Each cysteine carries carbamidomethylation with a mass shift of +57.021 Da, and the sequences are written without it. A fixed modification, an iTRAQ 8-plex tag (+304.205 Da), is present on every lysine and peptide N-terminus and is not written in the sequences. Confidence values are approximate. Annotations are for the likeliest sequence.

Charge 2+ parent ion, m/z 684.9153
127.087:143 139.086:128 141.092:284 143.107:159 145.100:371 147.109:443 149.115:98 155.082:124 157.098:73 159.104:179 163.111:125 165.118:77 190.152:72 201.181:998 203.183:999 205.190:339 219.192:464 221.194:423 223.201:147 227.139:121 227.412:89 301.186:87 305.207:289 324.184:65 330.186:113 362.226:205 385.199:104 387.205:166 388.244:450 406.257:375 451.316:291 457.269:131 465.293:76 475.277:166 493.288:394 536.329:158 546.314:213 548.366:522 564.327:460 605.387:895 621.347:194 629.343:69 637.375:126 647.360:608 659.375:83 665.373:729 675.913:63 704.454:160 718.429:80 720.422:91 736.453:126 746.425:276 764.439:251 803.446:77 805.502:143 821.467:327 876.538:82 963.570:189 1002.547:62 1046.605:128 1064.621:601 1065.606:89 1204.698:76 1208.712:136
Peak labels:
451.316	y1
548.366	y2
605.387	y3
704.454	y4
805.502	y5
876.538	y6
963.570	y7
406.257	b1
493.288	b2
564.327	b3
665.373	b4
764.439	b5
821.467	b6
475.277	b2-H2O
546.314	b3-H2O
647.360	b4-H2O
746.425	b5-H2O
803.446	b6-H2O
465.293	a2
536.329	a3
637.375	a4
675.913	parent-H2O 2+
127.087	internal GP-CO
155.082	internal GP
157.098	internal VG
Matches:
  TSATVGPK 0.99
Molecular formula: C46[13C]14H105N15[15N]2O18 | Monoisotopic mass: 1367.8234 Da | Cleavages seen: 7 of 7 | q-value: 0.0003 | From protein: Histone H2A (H2AX, A0A452ECD2) | Residues: 121-128 | Stretches of unproven order: none

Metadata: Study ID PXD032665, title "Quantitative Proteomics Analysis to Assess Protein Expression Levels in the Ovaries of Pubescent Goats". Species of origin: Capra hircus. Recorded for this sample: strain: Anhui white goat; material: ovary; itraq mix: prepubertal and pubertal ovaries. Protease used: trypsin. Acquisition instrument: Q Exactive HF.